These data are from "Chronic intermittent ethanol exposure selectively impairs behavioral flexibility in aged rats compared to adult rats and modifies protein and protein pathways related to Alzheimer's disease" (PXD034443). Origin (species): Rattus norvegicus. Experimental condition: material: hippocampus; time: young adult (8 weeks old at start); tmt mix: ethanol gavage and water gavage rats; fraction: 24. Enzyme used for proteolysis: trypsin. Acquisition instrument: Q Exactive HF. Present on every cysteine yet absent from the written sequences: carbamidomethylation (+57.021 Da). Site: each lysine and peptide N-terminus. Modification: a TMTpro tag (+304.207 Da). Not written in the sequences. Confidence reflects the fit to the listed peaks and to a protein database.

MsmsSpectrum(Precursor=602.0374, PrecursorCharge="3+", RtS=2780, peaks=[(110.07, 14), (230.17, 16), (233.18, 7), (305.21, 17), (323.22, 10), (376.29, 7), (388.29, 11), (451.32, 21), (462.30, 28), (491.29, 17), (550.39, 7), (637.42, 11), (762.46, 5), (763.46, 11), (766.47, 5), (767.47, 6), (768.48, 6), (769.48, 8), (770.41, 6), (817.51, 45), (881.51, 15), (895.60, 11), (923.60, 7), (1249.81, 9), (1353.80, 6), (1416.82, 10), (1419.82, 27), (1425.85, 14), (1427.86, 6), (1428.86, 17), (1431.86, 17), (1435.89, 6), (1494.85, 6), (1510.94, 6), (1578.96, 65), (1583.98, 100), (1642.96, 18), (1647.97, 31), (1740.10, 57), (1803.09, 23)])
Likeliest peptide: WKPM(+15.99)SVK (confidence 0.99)
Modifications: oxidation on M4 | Elemental formula: C65[13C]21H141N13[15N]6O19S | Share of listed intensity explained: 26% | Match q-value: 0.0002 | Stretches of unproven order: P3-M4
Peak annotations:
305.21: whole tag
451.32: y1
462.30: b2^2
491.29: b1
550.39: y2
637.42: y3
817.51: y5-CH4SO
881.51: y5
895.60: a2
923.60: b2
1249.81: y6-CH4SO